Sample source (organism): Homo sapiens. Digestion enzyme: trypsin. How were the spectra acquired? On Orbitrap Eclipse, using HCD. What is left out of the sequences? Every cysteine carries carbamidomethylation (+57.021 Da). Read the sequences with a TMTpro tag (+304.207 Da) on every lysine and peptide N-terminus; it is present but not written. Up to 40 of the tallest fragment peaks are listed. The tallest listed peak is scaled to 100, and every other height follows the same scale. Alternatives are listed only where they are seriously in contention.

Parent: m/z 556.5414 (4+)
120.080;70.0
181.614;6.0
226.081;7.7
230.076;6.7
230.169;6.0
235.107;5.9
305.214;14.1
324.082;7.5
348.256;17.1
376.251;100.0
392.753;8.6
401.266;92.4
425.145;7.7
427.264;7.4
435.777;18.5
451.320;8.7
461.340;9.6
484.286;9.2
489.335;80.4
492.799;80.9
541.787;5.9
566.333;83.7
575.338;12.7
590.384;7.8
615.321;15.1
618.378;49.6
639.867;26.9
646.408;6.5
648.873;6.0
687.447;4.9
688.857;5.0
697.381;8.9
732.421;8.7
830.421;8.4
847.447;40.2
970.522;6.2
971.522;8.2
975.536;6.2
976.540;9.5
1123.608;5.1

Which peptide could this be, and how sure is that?
ALENDFFNS(+79.97)PPRK [99%]

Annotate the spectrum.
mz,ion
120.080,immonium F
230.076,internal-ND
305.214,whole tag
348.256,a1
376.251,b1
392.753,y4-NH3++
401.266,y4++
435.777,y5-H3PO4++
451.320,y1
461.340,a2
489.335,b2
492.799,y6-H3PO4++
541.787,y6++
566.333,y7-H3PO4++
590.384,a3
615.321,y7++
618.378,b3
639.867,y8-H3PO4++
687.447,y3-NH3
688.857,y8++
697.381,y9-H3PO4++
732.421,b4
830.421,b5-NH3
847.447,b5